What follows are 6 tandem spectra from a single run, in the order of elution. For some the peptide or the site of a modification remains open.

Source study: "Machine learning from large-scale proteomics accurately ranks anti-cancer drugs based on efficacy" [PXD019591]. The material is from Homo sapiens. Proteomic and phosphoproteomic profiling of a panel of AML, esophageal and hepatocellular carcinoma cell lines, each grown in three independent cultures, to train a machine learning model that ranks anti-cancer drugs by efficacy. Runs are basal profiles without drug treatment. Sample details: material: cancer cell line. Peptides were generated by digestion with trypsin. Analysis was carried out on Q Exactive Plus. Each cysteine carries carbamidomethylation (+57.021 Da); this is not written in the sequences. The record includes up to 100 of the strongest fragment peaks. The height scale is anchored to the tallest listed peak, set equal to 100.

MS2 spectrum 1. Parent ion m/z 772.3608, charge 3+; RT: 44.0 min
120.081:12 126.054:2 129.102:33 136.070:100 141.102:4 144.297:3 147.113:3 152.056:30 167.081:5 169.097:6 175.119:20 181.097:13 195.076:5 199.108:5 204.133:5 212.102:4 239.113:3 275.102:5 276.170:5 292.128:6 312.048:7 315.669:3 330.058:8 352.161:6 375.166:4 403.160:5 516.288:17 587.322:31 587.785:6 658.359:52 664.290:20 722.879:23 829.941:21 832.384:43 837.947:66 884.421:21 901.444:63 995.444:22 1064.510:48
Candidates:
1. FKGESDPAYQQYQDAANNLR (confident)
Chemical formula: C100H147N29O35
Mass error: -0.4 ppm
Protein: Protein disulfide-isomerase A4 (PDIA4, P13667)
Location: 312-331
Precursor neutral mass: 2314.061 Da
Specificity: one end was not made by the enzyme
Explained peaks:
* 120.081 = immonium F
* 141.102 = internal PA-28
* 169.097 = internal PA
* 175.119 = y1
* 276.170 = b2
* 292.128 = internal YQ
* 516.288 = y4
* 587.322 = y5
* 587.785 = y10-18(2+)
* 658.359 = y6
* 664.290 = b6
* 832.384 = b8
* 884.421 = y8-17
* 901.444 = y8
* 995.444 = b9
* 1064.510 = y9

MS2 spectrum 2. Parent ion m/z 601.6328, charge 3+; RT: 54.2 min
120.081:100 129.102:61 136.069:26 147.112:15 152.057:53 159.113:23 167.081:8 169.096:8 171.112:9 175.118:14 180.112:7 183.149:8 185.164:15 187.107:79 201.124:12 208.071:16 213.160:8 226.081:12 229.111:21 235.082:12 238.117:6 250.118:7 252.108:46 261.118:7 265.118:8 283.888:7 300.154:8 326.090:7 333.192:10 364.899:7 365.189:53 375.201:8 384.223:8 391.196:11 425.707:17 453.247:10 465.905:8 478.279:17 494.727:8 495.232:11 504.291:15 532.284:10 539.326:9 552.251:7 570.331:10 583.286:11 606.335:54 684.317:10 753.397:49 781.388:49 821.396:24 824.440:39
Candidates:
1. NHLLQFALES[Phospho]PAKSPA (probable)
2. NHLLQFALESPAKS[Phospho]PA (unlikely)
Chemical formula: C78H124N21O26P
Mass error: +0.1 ppm
Protein: E3 ubiquitin-protein ligase RAD18 (RAD18, Q9NS91)
Location: 90-105
Precursor neutral mass: 1801.877 Da
Specificity: one end was not made by the enzyme
Explained peaks, taking the likeliest candidate:
* 120.081 = immonium F
* 169.096 = y2-18
* 187.107 = y2
* 235.082 = b2-17
* 252.108 = b2
* 365.189 = b3
* 384.223 = y4-18
* 478.279 = b4
* 570.331 = y6
* 606.335 = b5
* 753.397 = b6
* 824.440 = b7

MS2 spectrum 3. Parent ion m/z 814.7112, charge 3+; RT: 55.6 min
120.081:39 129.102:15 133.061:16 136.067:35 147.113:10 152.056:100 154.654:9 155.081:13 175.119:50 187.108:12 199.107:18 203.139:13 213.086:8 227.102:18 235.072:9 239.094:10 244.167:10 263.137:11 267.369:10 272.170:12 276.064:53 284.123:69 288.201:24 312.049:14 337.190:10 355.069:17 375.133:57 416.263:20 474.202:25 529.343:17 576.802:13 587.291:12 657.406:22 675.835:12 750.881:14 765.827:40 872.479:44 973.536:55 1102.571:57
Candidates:
1. DCVVLTSS[Phospho]PEATETSQQLQLR (likely)
2. DCVVLTS[Phospho]SPEATETSQQLQLR (unlikely)
3. DCVVLT[Phospho]SSPEATETSQQLQLR (unlikely)
Protein: NFATC2-interacting protein (NFATC2IP, Q8NCF5)
Location: 331-351
Precursor neutral mass: 2441.112 Da
Explained peaks, taking the likeliest candidate:
* 175.119 = y1
* 199.107 = internal PE-28
* 227.102 = internal PE
* 276.064 = b2
* 288.201 = y2
* 375.133 = b3
* 416.263 = y3
* 474.202 = b4
* 529.343 = y4
* 587.291 = b5
* 657.406 = y5
* 750.881 = y13(2+)
* 872.479 = y7
* 973.536 = y8
* 1102.571 = y9

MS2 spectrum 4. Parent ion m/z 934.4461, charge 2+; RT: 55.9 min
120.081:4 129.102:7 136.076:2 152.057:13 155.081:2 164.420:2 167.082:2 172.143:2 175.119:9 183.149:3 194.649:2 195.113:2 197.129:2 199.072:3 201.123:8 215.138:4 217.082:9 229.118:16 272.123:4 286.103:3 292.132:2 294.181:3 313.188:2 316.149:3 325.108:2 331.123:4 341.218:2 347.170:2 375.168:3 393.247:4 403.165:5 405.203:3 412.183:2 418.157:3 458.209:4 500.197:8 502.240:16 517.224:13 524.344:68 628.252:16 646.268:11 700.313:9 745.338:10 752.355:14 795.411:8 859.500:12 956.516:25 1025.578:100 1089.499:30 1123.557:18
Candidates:
1. VESSENVPS[Phospho]PTHPPVVI (likely)
Precursor neutral mass: 1866.878 Da
Explained peaks:
* 195.113 = internal PP
* 197.129 = internal VP
* 199.072 = internal ES-18
* 201.123 = a2
* 217.082 = internal ES
* 229.118 = b2
* 294.181 = internal PPV
* 316.149 = b3
* 331.123 = internal SEN
* 393.247 = internal PPVV
* 418.157 = internal SSEN
* 524.344 = y5
* 628.252 = b6-18
* 646.268 = b6
* 745.338 = b7
* 859.500 = y8
* 1025.578 = y10-98
* 1123.557 = y10

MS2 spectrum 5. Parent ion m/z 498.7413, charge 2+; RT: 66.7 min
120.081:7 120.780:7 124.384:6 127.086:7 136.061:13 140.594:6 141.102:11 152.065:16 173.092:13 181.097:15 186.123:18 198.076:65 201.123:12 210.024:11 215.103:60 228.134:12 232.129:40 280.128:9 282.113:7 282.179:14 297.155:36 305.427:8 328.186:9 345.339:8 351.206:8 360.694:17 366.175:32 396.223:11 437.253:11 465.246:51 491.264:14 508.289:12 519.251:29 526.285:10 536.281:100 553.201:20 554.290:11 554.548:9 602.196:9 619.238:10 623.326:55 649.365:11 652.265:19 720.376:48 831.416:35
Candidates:
1. ASS[Phospho]LNVLNV (possible)
2. AS[Phospho]SLNVLNV (unlikely)
Precursor neutral mass: 995.468 Da
Explained peaks, taking the likeliest candidate:
* 215.103 = y2-17
* 232.129 = y2
* 328.186 = y3-17
* 553.201 = b5
* 554.290 = b6-98
* 652.265 = b6

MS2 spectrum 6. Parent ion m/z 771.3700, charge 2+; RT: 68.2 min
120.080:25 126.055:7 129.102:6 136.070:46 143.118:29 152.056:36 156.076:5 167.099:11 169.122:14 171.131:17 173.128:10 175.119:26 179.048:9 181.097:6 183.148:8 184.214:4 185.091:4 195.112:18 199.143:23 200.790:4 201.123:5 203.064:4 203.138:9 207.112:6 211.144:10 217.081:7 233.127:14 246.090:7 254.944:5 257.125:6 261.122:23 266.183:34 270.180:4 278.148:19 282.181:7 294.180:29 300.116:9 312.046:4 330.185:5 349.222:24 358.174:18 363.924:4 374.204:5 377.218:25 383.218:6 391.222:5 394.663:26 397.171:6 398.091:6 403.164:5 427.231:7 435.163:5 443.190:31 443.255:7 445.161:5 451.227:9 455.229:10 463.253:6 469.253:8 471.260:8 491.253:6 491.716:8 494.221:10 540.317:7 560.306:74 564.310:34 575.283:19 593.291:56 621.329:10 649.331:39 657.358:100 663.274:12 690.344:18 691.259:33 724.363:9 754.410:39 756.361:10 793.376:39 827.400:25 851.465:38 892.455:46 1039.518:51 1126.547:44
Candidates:
1. SET[Phospho]PPVPPPPPYLA (probable)
2. S[Phospho]ETPPVPPPPPYLA (unlikely)
Chemical formula: C70H105N14O23P
Mass error: +2.6 ppm
Protein: Protein PRRC2A (PRRC2A, P48634)
Location: 823-836
Precursor neutral mass: 1540.725 Da
Specificity: one end was not made by the enzyme
Explained peaks, taking the likeliest candidate:
* 203.138 = y2
* 217.081 = b2
* 294.180 = internal PPV
* 300.116 = b3-98
* 358.174 = internal PPY
* 374.204 = internal PYL
* 397.171 = b4-98
* 398.091 = b3
* 455.229 = internal PPPY
* 463.253 = y4
* 471.260 = internal PPYL
* 494.221 = b5-98
* 560.306 = y5
* 593.291 = b6-98
* 649.331 = internal PPPPPY
* 657.358 = y6
* 690.344 = b7-98
* 754.410 = y7
* 851.465 = y8